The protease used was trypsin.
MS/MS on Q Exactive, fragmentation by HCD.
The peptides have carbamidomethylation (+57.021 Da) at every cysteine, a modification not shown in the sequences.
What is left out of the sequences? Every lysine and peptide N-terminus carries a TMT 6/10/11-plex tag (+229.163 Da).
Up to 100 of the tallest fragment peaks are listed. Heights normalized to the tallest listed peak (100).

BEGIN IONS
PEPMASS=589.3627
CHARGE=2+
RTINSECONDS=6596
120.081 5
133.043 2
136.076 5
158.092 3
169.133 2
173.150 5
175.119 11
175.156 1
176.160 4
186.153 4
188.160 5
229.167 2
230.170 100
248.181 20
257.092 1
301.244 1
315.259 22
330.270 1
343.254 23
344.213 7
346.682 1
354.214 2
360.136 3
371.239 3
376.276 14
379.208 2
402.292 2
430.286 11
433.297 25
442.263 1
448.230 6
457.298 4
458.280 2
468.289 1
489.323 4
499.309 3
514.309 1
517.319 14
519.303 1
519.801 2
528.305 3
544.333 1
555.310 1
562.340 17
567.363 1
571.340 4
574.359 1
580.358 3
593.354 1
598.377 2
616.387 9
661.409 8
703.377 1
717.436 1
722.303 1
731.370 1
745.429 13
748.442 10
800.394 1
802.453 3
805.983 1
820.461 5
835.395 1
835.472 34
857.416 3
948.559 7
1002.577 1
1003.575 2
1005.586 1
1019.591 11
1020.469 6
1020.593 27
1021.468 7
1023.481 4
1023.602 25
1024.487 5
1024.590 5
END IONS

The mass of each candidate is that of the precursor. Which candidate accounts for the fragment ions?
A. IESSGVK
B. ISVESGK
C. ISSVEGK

C, that is, ISSVEGK.

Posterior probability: 99%
Fragment assignments: whole tag at 230.170 | a1 at 315.259 | b1 at 343.254 | y1 at 376.276 | a2 at 402.292 | b2 at 430.286 | y2 at 433.297 | a3 at 489.323 | b3-H2O at 499.309 | b3 at 517.319 | y3-H2O at 544.333 | y3 at 562.340 | parent-H2O++ at 580.358 | b4-H2O at 598.377 | b4 at 616.387 | y4 at 661.409 | a5 at 717.436 | b5 at 745.429 | y5 at 748.442 | b6 at 802.453 | y6 at 835.472